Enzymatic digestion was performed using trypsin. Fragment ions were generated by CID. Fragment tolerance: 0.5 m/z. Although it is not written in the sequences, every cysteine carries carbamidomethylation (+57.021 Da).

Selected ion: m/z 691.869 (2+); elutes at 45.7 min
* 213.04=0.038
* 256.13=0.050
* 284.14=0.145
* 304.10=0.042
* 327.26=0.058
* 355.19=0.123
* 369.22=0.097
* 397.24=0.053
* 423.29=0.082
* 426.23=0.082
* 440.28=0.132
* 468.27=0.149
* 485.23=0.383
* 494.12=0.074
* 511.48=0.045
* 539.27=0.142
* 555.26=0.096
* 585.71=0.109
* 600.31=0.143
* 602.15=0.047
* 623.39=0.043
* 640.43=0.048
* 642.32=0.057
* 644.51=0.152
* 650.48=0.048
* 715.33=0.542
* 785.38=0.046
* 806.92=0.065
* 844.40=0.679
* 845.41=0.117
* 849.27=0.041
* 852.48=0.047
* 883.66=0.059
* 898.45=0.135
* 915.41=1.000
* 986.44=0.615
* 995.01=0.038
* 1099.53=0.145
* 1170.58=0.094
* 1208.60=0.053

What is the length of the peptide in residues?
13 amino acid residues.

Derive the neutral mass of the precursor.
With 1.00728 as the proton mass, (m/z − 1.00728) × 2 = 1381.723 Da.

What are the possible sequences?
#1 VLALAAES[Formyl]DPNVR: 90%

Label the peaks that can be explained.
213.04 -> b2; 284.14 -> b3; 369.22 -> a4; 397.24 -> b4; 440.28 -> a5; 468.27 -> b5; 485.23 -> y4; 539.27 -> b6; 585.71 -> y11 2+; 600.31 -> y5; 640.43 -> a7; 642.32 -> y12 2+; 650.48 -> b7-H2O; 715.33 -> y6; 844.40 -> y7; 845.41 -> y7 13C; 898.45 -> b9; 915.41 -> y8; 986.44 -> y9; 1099.53 -> y10; 1170.58 -> y11; 1208.60 -> b12

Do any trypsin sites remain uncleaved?
No, none.